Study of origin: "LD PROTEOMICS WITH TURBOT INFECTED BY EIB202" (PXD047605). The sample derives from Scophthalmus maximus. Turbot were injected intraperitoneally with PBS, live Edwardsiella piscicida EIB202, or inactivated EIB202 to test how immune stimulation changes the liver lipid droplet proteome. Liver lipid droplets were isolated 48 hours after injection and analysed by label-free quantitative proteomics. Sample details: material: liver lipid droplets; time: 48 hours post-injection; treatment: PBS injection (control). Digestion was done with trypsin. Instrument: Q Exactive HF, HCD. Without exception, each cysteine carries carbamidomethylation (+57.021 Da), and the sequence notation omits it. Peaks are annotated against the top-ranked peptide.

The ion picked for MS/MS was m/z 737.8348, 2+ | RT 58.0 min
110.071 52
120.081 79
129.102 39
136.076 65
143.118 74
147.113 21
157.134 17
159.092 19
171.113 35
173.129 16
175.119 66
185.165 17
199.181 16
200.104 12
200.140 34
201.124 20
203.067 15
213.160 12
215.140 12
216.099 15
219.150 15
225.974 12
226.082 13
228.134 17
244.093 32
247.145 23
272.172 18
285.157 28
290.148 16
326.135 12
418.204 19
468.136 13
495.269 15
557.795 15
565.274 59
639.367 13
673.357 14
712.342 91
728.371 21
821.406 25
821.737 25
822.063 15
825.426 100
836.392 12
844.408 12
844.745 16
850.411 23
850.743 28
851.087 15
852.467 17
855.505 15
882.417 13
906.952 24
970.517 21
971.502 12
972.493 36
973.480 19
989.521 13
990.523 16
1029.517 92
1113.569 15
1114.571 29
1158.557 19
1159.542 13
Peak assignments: 175.12 -> y1, 290.15 -> y2, 418.20 -> y3, 565.27 -> y4, 712.34 -> y5, 825.43 -> y6, 972.49 -> y7, 1029.52 -> y8, 1158.56 -> y9, 203.07 -> b2, 120.08 -> imm. F
Top hit: SDNEGFLFFQDR (99%)
Formula: C66H91N17O22 | Mass error: +1.8 ppm | Matched intensity: 35% | Order taken from the database: S1-D2